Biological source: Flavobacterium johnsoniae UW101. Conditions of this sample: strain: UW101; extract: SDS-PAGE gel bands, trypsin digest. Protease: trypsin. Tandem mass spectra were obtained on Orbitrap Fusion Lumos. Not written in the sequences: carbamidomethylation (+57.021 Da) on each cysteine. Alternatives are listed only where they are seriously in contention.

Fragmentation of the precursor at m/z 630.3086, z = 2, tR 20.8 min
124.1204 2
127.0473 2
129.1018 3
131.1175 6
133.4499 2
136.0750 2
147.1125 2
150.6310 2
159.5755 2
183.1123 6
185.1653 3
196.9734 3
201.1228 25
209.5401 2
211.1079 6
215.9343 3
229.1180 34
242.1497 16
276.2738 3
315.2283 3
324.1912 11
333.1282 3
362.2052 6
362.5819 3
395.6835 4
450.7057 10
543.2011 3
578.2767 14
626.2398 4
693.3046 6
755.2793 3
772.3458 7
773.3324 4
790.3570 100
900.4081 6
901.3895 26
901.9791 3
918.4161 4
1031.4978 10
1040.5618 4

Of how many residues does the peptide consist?
It contains 11 residues.

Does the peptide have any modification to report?
No reportable modification.

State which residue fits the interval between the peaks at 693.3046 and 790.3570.
It works out to 97.0524, which fits proline (P) (residue mass 97.0528).

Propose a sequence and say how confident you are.
EVIQPDSENTK [secure]

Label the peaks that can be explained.
ion	m/z
y1-H2O	129.1018
y1	147.1125
a2	201.1228
b2-H2O	211.1079
b2	229.1180
int. IQ	242.1497
b3-H2O	324.1912
y3	362.2052
y7++	395.6835
y8-H2O++	450.7057
int. PDSEN	543.2011
y5	578.2767
y6	693.3046
y7-H2O	772.3458
y7-NH3	773.3324
y7	790.3570
y8-H2O	900.4081
y8-NH3	901.3895
y8	918.4161
y9	1031.4978